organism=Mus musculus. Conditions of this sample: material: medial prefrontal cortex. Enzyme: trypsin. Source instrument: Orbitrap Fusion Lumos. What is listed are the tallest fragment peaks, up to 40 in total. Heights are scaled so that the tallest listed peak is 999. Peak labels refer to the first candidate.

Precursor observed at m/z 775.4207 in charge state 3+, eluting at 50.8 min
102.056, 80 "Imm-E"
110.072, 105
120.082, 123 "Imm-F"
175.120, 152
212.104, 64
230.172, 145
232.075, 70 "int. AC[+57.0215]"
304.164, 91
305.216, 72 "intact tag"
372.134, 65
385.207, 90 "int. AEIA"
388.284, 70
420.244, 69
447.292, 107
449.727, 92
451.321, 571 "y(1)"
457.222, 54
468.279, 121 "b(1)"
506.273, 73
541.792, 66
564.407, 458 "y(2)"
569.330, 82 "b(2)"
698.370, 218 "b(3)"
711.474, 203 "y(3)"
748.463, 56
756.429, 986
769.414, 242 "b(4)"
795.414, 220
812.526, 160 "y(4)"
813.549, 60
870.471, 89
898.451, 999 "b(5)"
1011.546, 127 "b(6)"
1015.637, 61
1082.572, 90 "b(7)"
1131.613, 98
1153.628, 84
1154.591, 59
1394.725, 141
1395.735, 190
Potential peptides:
* [+304.2071]-YTEAEIAAAC[+57.0215]QTFLK[+304.2071]: confident
Molecular formula: C92[13C]14H168N20[15N]4O31S
Theoretical neutral mass: 2323.2379 Da
Mass error: +1.0 ppm
Matched intensity: 54%
Protein match: Alpha-ketoglutarate-dependent dioxygenase FTO (Fto, Q8BGW1)
Protein positions: 127-141
Neutral mass: 2323.240 Da